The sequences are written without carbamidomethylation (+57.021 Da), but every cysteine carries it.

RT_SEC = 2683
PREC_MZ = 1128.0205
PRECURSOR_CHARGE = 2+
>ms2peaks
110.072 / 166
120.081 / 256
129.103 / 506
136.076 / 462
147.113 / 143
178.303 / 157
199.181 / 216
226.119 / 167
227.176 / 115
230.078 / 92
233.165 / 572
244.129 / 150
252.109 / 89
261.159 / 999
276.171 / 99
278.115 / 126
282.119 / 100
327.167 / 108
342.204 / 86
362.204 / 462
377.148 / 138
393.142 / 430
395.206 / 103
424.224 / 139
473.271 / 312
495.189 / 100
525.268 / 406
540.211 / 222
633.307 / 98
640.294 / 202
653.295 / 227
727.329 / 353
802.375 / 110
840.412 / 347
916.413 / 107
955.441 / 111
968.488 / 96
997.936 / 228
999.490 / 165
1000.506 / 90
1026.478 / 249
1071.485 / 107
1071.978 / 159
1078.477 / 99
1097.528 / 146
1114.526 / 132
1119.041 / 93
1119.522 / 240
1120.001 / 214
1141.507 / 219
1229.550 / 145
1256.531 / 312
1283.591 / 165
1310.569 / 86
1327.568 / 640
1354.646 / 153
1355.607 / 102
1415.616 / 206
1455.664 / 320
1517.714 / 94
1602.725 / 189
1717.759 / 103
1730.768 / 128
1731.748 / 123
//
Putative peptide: IFYNDFKADDADLSDYTNK (confidence 90%)
Mods: none
Chemical formula: C101H143N23O36
Precursor mass error: +8.8 ppm
Cleavages seen: 17 of 18
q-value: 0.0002
Explained peaks: 261.159 (b2), 1327.568 (y12), 233.165 (a2), 129.103 (y1-18), 362.204 (y3), 136.076 (immonium Y), 393.142 (YND internal), 525.268 (y4), 727.329 (y6), 840.412 (y7), 1455.664 (y13), 1256.531 (y11), 120.081 (immonium F), 1026.478 (y9), 997.936 (b17^2), 653.295 (b5), 540.211 (FYND internal), 1141.507 (y10), 1415.616 (b12), 640.294 (y5), 1602.725 (y14), 999.490 (b8), 244.129 (y2-17), 1229.550 (b10), 147.113 (y1), 424.224 (b3), 377.148 (NDF internal), 1114.526 (b9), 1730.768 (b15), 278.115 (YN internal), 955.441 (y8), 916.413 (y16^2), 1717.759 (y15), 276.171 (FK internal), 230.078 (ND internal)

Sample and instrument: Peptides were generated by digestion with trypsin. The measurements used Orbitrap Fusion Lumos as the mass spectrometer and HCD for fragmentation.